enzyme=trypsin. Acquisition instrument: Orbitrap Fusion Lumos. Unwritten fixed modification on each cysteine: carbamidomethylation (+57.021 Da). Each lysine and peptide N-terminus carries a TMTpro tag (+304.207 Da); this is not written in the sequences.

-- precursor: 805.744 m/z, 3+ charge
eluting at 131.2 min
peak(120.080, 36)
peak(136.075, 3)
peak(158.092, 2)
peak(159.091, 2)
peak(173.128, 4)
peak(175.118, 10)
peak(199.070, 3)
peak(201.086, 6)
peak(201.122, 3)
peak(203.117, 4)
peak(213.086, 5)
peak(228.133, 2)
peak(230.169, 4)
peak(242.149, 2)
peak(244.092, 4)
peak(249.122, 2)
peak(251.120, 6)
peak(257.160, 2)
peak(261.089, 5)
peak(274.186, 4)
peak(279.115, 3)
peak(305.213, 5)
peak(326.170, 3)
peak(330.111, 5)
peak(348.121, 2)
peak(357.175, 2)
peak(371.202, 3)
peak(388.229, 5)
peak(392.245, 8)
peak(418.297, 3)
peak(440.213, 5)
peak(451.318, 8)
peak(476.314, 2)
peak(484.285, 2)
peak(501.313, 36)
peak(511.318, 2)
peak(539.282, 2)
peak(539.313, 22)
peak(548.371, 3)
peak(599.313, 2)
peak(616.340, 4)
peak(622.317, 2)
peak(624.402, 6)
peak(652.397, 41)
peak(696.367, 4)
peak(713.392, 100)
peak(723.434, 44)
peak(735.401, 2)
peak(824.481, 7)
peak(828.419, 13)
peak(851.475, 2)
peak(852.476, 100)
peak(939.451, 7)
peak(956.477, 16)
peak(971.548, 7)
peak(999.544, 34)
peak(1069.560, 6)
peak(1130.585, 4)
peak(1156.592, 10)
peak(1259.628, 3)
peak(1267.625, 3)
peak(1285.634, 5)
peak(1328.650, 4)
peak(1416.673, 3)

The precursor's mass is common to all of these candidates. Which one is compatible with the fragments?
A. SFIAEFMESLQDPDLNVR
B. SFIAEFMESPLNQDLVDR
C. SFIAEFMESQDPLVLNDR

Best fit: A

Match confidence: 99%
Peak identities: y(1) 175.118 | y(2) 274.186 | y(3) 388.229 | y(4) 501.313 | y(5) 616.340 | y(6) 713.392 | y(7) 828.419 | y(8) 956.477 | y(9) 1069.560 | y(10) 1156.592 | y(11) 1285.634 | y(12) 1416.673 | b(1) 392.245 | b(2) 539.313 | b(3) 652.397 | b(4) 723.434 | b(5) 852.476 | b(6) 999.544 | b(7) 1130.585 | b(8) 1259.628 | y(1)-NH3 158.092 | y(2)-NH3 257.160 | y(3)-NH3 371.202 | y(4)-NH3 484.285 | y(5)-NH3 599.313 | y(6)-NH3 696.367 | y(8)-NH3 939.451 | y(11)-H2O 1267.625 | b(9)-H2O 1328.650 | a(2) 511.318 | a(3) 624.402 | a(5) 824.481 | a(6) 971.548 | internal SL-CO 173.128 | internal AE 201.086 | internal SL 201.122 | internal DP 213.086 | internal LN 228.133 | internal LQ 242.149 | internal QD 244.092 | internal FM-CO 251.120 | internal ME 261.089 | internal FM 279.115 | internal PDL 326.170 | internal MES-H2O 330.111 | internal MES 348.121 | internal LQD 357.175 | internal PDLN 440.213 | internal PDLNV 539.282 | imm(F) 120.080 | cleaved tag 305.213